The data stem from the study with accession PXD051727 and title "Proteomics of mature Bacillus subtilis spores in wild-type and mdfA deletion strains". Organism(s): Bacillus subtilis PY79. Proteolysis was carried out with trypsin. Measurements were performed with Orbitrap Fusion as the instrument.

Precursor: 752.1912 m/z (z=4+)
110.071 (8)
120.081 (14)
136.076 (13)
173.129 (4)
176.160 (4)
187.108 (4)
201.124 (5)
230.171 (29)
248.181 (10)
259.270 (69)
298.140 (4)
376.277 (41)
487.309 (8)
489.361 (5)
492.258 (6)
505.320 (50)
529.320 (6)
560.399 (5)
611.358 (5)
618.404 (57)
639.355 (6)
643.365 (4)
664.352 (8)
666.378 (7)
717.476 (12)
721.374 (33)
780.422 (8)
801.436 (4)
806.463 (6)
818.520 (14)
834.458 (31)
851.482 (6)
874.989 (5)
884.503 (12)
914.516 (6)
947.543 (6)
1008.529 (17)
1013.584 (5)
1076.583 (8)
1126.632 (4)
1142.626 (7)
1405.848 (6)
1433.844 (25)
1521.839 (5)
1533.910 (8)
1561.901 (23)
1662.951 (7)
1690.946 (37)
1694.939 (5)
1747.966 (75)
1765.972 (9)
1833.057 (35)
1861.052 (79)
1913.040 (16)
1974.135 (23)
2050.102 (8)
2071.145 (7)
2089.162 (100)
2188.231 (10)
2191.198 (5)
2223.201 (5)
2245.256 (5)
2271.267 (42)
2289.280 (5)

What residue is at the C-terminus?
Lysine [K].

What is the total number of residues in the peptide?
It contains 21 residues.

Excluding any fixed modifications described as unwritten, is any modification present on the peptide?
Yes. Modification(s): a TMT 6/10/11-plex tag on the N-terminus, a TMT 6/10/11-plex tag on K9 and a TMT 6/10/11-plex tag on K21.

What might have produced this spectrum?
[TMT6plex]-FSAEGIIEK[TMT6plex]QEGLIDVTVLEK[TMT6plex]
How sure: near certain, 99%

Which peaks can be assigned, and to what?
* 376.277 = y1
* 505.320 = y2
* 618.404 = y3
* 717.476 = y4
* 818.520 = y5
* 664.352 = b4
* 721.374 = b5
* 834.458 = b6
* 947.543 = b7
* 1076.583 = b8
* 1433.844 = b9
* 1561.901 = b10
* 1690.946 = b11
* 1747.966 = b12
* 1861.052 = b13
* 1974.135 = b14
* 2089.162 = b15
* 2188.231 = b16
* 2289.280 = b17
* 487.309 = y2-H2O
* 2071.145 = b15-H2O
* 2271.267 = b17-H2O
* 806.463 = a6
* 1405.848 = a9
* 1533.910 = a10
* 1662.951 = a11
* 1833.057 = a13
* 173.129 = int VT-CO
* 201.124 = int VT
* 120.081 = F immonium
* 230.171 = tag ion

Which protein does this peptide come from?
Heme-degrading monooxygenase HmoA (hmoA, O31534), residues 22 to 42.